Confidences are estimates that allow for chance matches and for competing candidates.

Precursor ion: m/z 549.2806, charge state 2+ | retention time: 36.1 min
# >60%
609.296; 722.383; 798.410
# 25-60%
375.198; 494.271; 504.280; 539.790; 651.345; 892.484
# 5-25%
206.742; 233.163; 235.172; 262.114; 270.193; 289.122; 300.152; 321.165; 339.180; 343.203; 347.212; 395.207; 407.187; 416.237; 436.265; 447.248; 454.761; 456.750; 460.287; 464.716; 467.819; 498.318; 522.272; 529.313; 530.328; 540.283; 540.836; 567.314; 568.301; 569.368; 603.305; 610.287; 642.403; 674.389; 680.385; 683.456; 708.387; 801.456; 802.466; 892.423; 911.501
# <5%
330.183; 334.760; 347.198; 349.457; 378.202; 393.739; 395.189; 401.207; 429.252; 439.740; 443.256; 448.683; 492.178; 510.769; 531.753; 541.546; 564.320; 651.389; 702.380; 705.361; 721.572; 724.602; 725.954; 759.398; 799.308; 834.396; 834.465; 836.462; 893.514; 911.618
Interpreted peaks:
504.28  y4
651.35  y5 +F
798.41  y6 +F
911.50  y7 +L
300.15  b3 +GEL
447.25  y7-18^2
540.28  precursor-18^2
Possible sequences:
* GELFFITDR, probability 90%
Elemental formula: C51H76N12O15; Error: -7.9 ppm; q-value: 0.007; Measured neutral mass: 1096.547 Da

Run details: organism=Nicotiana benthamiana. The study searches for host protein partners of the beet necrotic yellow vein virus silencing suppressor p14 in Nicotiana benthamiana leaves. Partners were captured by anti-Flag immunoprecipitation of transiently expressed Flag-p14 (against untagged p14) and by TurboID proximity labelling of TurboID-EYFP-p14 (against TurboID-EYFP), three biological replicates per construct, followed by LC-MS/MS. Protein digestion was performed with trypsin.